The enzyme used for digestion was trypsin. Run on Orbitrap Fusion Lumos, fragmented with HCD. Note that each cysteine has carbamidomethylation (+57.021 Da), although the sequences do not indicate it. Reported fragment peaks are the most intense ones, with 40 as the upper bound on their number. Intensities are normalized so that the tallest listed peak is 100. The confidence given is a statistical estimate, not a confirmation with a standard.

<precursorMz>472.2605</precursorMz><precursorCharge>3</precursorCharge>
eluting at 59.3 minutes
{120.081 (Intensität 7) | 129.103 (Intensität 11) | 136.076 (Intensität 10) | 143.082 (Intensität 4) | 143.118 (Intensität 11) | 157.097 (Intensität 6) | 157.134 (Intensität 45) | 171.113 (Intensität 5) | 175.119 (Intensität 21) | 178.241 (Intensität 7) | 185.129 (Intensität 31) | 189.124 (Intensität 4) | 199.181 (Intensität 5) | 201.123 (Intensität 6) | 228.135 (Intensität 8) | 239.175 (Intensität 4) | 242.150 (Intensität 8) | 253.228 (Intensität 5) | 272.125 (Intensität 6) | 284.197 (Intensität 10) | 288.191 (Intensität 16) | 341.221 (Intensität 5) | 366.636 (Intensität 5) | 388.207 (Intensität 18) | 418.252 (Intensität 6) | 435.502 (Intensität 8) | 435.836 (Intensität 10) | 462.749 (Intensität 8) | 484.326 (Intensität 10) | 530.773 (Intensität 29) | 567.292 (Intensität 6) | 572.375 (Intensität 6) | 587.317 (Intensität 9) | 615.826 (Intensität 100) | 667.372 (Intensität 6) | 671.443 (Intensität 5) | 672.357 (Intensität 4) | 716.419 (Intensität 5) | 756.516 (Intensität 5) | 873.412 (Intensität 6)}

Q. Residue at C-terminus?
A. Arginine (R)

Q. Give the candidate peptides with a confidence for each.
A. ALGLGIDLEDSRR, confident, 99%

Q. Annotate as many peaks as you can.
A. y1+ = 175.119, y3+ = 418.252, y6++ = 388.207, y9++ = 530.773, y10++ = 587.317, y11++ = 615.826, b2+ = 185.129, b3+ = 242.150, y7-NH3+ = 873.412, a2+ = 157.134, internal LG-CO = 143.118, internal LG = 171.113, internal GLG = 228.135, internal LGL = 284.197, internal LGLG = 341.221